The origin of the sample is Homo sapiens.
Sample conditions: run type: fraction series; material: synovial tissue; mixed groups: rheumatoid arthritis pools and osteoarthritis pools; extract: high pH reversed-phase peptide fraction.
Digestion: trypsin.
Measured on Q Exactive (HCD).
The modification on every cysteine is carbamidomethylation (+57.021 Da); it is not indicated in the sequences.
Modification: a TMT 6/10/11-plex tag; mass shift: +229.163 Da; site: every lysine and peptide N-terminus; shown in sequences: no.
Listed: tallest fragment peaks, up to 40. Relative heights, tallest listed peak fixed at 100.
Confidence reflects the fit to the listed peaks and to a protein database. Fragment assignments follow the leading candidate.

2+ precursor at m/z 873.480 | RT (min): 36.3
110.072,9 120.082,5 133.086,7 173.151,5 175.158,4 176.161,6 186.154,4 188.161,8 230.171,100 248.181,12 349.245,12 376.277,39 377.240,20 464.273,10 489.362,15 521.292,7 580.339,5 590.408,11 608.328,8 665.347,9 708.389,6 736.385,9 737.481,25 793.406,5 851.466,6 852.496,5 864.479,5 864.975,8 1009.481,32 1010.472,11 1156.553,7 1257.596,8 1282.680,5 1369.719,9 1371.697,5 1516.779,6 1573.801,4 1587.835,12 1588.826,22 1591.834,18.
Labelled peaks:
  376.28 y1 +K
  489.36 y2 +L
  590.41 y3 +T
  737.48 y4 +F
  852.50 y5 +D
  1282.68 y11
  1369.72 y12 +S
  377.24 b1 +F
  464.27 b2 +S
  521.29 b3 +G
  608.33 b4 +S
  665.35 b5 +G
  736.39 b6 +A
  793.41 b7 +G
  1009.48 b9 +TD
  1156.55 b10 +F
  1257.60 b11 +T
  349.25 a1
  708.39 a6
  864.48 precursor-H2O²⁺
  864.98 precursor-NH3²⁺
  120.08 imm F
  230.17 intact tag
Interpretation: FSGSGAGTDFTLK
Assignment confidence: almost certain, 99%
Calculated monoisotopic mass: 1744.9401 Da
Intensity explained: 71%
Order not fixed by the main ion series: none